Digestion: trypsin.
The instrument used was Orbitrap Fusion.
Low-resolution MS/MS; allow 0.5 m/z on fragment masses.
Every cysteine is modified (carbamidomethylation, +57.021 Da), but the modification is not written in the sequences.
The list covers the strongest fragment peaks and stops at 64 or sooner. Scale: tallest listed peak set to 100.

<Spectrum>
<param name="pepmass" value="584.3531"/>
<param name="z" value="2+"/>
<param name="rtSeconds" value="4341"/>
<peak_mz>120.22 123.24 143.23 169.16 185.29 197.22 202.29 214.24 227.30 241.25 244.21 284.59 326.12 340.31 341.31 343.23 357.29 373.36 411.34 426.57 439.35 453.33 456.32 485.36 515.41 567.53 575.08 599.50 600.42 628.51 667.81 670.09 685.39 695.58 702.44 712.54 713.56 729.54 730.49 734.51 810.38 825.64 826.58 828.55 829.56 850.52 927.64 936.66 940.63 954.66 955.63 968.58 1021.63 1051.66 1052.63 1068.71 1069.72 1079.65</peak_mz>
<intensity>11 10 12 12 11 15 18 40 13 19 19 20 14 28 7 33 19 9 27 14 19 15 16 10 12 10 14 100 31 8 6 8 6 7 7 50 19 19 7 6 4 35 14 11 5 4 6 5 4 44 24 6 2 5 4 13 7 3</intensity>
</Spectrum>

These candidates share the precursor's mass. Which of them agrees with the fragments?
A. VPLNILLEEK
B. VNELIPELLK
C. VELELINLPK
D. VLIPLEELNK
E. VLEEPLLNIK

B

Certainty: 99%
Annotation:
b2-17 197.22
b2 214.24
b3-17 326.12
b3 343.23
y3 373.36
b4-17 439.35
b4 456.32
y4-17 485.36
y5 599.50
y5 M+1 600.42
y6-17 695.58
y6 712.54
y6 M+1 713.56
y7 825.64
y7 M+1 826.58
y8-18 936.66
y8 954.66
y8 M+1 955.63
b9 1021.63
y9-17 1051.66
y9 1068.71
y9 M+1 1069.72